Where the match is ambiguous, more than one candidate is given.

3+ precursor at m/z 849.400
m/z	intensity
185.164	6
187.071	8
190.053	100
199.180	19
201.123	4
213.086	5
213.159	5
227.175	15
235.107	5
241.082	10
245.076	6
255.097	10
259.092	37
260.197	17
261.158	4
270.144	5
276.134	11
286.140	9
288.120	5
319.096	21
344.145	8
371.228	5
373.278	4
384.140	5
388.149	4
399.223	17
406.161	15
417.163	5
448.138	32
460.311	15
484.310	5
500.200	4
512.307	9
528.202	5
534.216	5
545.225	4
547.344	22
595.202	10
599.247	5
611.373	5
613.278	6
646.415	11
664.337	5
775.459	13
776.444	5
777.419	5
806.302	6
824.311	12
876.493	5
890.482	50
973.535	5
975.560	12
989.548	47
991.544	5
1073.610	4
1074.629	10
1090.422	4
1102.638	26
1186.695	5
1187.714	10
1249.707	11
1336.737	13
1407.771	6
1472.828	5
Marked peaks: 260.197 (y2); 373.278 (y3); 460.311 (y4); 547.344 (y5); 646.415 (y6); 775.459 (y7); 890.482 (y8); 989.548 (y9); 1102.638 (y10); 1249.707 (y11); 1336.737 (y12); 1407.771 (y13); 190.053 (b1); 319.096 (b2); 448.138 (b3); 595.202 (b4); 824.311 (b6); 255.097 (b2-CH4SO); 384.140 (b3-CH4SO); 806.302 (b6-H2O); 185.164 (int LV-CO); 187.071 (int GE); 199.180 (int II-CO); 201.123 (int SI); 213.159 (int LV); 227.175 (int II); 235.107 (int SF); 241.082 (int EE-H2O); 245.076 (int DE); 259.092 (int EE); 261.158 (int FL); 276.134 (int FQ); 288.120 (int TGE); 344.145 (int VDE); 388.149 (int EEF-H2O); 406.161 (int EEF); 417.163 (int TGEE); 534.216 (int EEFQ)
Candidate sequences:
- [Acetyl]-M[Oxidation]EEFQTGEEASFLVDEVSSIIK - confident
Molecular formula: C111H172N24O42S
Calculated mass: 2545.1782 Da
From protein: Dynein light chain Tctex-type 1 (DYNLT1, B5FXR4)
Residues: 1-22
Neutral mass: 2545.178 Da

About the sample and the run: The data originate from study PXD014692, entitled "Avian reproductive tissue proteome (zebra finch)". Sample from Taeniopygia guttata. Proteins were digested with trypsin. Precursors were fragmented using HCD; instrument: Q Exactive.